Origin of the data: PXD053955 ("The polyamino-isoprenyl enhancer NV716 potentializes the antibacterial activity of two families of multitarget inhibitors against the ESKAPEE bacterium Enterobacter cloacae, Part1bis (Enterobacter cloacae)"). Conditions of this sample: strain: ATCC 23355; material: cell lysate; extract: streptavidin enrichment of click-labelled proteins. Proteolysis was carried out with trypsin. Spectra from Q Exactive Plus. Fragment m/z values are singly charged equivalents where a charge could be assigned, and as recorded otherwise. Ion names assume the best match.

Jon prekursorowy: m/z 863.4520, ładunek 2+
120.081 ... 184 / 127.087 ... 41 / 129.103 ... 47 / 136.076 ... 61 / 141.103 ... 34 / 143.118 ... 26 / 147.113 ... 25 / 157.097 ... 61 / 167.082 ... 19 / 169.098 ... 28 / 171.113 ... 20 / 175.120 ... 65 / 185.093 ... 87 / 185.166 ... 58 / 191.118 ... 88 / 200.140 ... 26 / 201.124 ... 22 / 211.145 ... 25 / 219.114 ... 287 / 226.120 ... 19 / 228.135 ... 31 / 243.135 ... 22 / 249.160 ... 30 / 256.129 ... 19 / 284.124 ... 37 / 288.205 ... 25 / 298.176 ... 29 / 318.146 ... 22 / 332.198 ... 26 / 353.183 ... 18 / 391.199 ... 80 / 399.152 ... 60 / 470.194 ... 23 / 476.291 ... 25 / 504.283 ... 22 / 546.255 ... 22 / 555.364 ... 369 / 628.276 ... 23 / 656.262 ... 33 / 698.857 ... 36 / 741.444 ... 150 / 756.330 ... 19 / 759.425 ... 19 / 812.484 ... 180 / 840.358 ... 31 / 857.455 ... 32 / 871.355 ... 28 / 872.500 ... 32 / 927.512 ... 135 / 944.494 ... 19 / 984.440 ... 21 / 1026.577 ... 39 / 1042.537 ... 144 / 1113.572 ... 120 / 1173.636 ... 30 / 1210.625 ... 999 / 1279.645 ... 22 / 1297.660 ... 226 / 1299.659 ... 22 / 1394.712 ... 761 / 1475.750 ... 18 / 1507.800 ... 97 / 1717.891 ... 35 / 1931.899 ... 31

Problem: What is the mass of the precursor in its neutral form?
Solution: Subtract 1.00728 from the m/z and multiply the result by 2: 1724.889 Da.

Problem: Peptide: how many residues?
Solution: Number of residues: 16.

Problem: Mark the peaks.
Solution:
| m/z | ion |
|---|---|
| 120.08 | imm. F |
| 141.10 | int. PA-CO |
| 143.12 | int. GL-CO |
| 157.10 | int. PS-CO |
| 167.08 | int. PS-H2O |
| 169.10 | int. PA |
| 171.11 | int. GL |
| 175.12 | y1 |
| 185.09 | int. PS |
| 191.12 | a2 |
| 211.15 | int. LP |
| 219.11 | b2 |
| 256.13 | int. SPA |
| 284.12 | int. PAD |
| 288.21 | y2 |
| 298.18 | int. LPS |
| 332.20 | b3 |
| 353.18 | int. PSPA |
| 399.15 | int. PADD |
| 555.36 | y5 |
| 741.44 | y6 |
| 812.48 | y7 |
| 927.51 | y8 |
| 1042.54 | y9 |
| 1113.57 | y10 |
| 1210.63 | y11 |
| 1279.65 | y12-H2O |
| 1297.66 | y12 |
| 1394.71 | y13 |
| 1507.80 | y14 |

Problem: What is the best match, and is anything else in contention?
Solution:
#1 FALPSPADDAWPGLIR - 99%

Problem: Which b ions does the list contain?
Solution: b2 and b3.

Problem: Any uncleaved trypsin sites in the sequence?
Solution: No site was missed.

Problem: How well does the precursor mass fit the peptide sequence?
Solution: Error +0.5 ppm vs. calculated m/z 863.4516.